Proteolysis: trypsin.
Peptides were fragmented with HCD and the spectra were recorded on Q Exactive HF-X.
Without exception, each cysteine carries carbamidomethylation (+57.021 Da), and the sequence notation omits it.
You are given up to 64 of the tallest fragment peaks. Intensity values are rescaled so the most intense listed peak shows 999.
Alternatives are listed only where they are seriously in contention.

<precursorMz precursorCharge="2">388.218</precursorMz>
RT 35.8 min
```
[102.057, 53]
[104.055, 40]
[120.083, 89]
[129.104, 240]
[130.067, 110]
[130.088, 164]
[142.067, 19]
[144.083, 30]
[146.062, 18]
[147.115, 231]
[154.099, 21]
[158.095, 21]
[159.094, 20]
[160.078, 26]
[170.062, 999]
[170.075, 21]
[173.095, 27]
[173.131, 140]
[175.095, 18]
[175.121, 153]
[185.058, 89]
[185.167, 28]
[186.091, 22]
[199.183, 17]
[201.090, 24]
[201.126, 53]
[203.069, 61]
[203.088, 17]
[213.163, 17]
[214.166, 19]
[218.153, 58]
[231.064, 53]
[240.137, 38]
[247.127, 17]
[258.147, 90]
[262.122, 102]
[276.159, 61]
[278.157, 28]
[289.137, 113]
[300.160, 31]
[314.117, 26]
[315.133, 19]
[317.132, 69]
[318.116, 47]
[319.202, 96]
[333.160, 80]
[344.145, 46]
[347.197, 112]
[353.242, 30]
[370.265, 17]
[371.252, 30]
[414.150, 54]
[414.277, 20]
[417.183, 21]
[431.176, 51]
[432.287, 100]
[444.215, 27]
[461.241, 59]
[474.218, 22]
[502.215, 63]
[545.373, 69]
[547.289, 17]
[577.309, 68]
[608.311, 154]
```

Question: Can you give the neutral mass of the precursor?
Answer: In daltons, 774.421, from (m/z − 1.00728) × 2.

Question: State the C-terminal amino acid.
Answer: Lysine, symbol K.

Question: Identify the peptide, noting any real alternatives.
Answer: DDLLTAK - 0.99

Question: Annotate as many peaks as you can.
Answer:
y(1): 147.115
y(2): 218.153
y(3): 319.202
y(4): 432.287
y(5): 545.373
b(2): 231.064
y(1)-H2O: 129.104
y(1)-NH3: 130.088
y(2)-NH3: 201.126
y(4)-H2O: 414.277
a(2): 203.069

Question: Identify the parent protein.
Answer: Chromosome partition protein Smc (smc, A0AAW8R7D9, Carnobacterium divergens), residues 1010 to 1016 (shared; other genes: 1).

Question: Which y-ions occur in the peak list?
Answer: y1, y2, y3, y4 and y5.

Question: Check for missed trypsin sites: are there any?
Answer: None.

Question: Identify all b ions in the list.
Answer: b2.